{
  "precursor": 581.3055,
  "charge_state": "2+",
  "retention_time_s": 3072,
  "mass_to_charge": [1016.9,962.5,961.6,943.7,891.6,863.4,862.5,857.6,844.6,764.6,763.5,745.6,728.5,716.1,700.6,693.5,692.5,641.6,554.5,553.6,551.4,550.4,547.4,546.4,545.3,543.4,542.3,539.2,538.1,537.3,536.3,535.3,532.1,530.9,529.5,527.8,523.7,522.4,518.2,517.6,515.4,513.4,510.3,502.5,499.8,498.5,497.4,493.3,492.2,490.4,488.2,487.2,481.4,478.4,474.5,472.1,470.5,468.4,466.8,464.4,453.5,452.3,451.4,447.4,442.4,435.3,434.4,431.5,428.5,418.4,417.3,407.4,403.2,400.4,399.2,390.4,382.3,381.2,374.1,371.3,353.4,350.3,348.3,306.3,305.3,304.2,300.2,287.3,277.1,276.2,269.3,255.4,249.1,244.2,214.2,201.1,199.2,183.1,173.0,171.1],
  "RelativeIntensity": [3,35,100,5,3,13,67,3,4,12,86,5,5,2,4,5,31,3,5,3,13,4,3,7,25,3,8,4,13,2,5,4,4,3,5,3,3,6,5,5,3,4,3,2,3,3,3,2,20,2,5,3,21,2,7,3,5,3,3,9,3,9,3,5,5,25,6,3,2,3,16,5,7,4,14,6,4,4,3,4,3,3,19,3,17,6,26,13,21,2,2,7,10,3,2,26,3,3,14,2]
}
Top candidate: TVVVAEEEGTK (very strong)
PTMs: none
Chemical formula: C49H84N12O20
Theoretical neutral mass: 1160.5925 Da
Mass error: +3.4 ppm
Explained intensity: 58%
Bonds covered: 6 of 10
Neutral mass: 1160.596 Da
Residues whose order the peaks leave open: T1-V2, G9-K11
Assignments: 201.1 (b2), 287.3 (y3-H2O), 300.2 (b3), 305.3 (y3), 399.2 (b4), 400.4 (b4 isotope), 417.3 (y4-NH3), 418.4 (y4-NH3 isotope), 434.4 (y4), 452.3 (b5-H2O), 453.5 (b5-H2O isotope), 481.4 (y9++), 545.3 (y5-H2O), 546.4 (y5-H2O isotope), 692.5 (y6), 693.5 (y6 isotope), 728.5 (b7), 763.5 (y7), 764.6 (y7 isotope), 857.6 (b8), 862.5 (y8), 863.4 (y8 isotope), 961.6 (y9), 962.5 (y9 isotope)

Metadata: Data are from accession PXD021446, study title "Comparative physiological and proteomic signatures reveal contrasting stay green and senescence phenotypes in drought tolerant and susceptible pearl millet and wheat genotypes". Species listed for the study: Triticum aestivum and [Pennisetum] glaucum subsp. monodii. SDS/phenol protein extraction, SDS-PAGE pre-fractionation, in-gel trypsin digestion; 1 µg peptides on EASY-Spray C18 50 cm column, 90 min gradient, nESI-MS/MS on LTQ Orbitrap Elite, top-20 CID data-dependent acquisition; NSAF label-free quantification. Sample conditions: extract: total protein, SDS-PAGE pre-fractionated, in-gel tryptic digest. The sample was digested using trypsin. Spectra from LTQ Orbitrap Elite, fragmentation method CID. Expect fragment mass errors of up to 0.5 m/z.